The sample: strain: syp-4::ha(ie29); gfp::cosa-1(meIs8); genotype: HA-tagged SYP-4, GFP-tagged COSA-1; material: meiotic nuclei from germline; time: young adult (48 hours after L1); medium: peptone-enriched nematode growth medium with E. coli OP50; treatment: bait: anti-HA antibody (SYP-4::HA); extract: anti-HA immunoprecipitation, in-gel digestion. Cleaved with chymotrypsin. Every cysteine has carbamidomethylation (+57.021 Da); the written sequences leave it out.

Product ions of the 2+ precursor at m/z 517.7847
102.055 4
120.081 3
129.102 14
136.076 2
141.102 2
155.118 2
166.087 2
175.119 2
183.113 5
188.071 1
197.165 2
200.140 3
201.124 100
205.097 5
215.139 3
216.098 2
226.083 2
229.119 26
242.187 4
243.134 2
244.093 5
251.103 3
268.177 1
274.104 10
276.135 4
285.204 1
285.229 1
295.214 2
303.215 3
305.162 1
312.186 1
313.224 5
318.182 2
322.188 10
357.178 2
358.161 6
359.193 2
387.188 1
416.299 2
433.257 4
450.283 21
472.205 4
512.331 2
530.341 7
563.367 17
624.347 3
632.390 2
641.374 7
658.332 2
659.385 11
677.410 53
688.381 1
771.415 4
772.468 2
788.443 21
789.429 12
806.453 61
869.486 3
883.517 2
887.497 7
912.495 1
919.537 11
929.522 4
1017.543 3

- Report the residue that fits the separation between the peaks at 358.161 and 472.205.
  Observed difference: 114.044. Matching residue: asparagine (N). Residue mass: 114.043.

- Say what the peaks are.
  a(2) = 201.124, y(6) = 806.453, y(5) = 677.410, b(2) = 229.119, y(3) = 450.283, y(6)-18 = 788.443, y(4) = 563.367, y(6)-17 = 789.429, y(7) = 919.537, y(2) = 322.188, b(3) = 358.161, int(EN) = 244.093, b(4) = 472.205, imm(E) = 102.055, y(3)-17 = 433.257, int(IK) = 242.187, imm(F) = 120.081, b(7) = 869.486, int(LE-28) = 215.139, int(EN-18) = 226.083, int(LE) = 243.134, int(EN-28) = 216.098, int(LEN) = 357.178, y(1) = 166.087, int(NIKR) = 512.331, int(KR) = 285.204, y(2)-17 = 305.162

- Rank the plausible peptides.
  {"DLENIKRF": 0.99}

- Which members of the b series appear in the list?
  b2, b3, b4 and b7.

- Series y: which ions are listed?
  y1, y2, y3, y4, y5, y6 and y7.